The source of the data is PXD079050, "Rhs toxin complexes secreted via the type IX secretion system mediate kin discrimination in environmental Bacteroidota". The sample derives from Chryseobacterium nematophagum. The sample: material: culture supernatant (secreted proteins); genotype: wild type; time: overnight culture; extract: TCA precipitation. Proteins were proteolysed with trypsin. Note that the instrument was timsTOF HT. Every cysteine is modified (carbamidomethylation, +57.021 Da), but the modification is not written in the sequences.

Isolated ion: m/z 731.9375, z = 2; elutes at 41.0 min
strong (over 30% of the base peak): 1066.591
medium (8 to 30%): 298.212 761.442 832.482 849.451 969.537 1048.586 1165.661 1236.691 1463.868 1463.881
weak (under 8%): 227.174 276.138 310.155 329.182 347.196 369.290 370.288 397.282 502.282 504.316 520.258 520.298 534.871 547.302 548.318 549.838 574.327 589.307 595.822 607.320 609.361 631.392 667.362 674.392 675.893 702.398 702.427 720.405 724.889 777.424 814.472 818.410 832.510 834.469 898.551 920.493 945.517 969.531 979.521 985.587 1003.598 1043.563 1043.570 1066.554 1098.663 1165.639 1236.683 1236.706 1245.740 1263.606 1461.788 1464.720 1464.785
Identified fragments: 227.174: b2 | 298.212: b3 | 329.182: y3-H2O | 347.196: y3 | 369.290: a4 | 397.282: b4 | 547.302: y5 | 549.838: b11-H2O++ | 574.327: y11-H2O++ | 607.320: internal PHATLS | 631.392: b6 | 702.427: b7 | 761.442: y7 | 814.472: y8-H2O | 832.482: y8 | 898.551: b9-H2O | 969.537: y9 | 985.587: b10-H2O | 1003.598: b10 | 1048.586: y10-H2O | 1066.591: y10 | 1098.663: b11-H2O | 1165.661: y11 | 1236.691: y12 | 1245.740: b12
ID: LLAVPHATLSIEAK
Confidence: firm
Alternative assignments: none
Calculated monoisotopic mass: 1461.8555 Da; Backbone bonds with an ion: 10 of 13; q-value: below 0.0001; Organism: Chryseobacterium nematophagum; Measured neutral mass: 1461.860 Da; Residues whose order the peaks leave open: T8-L9, A13-K14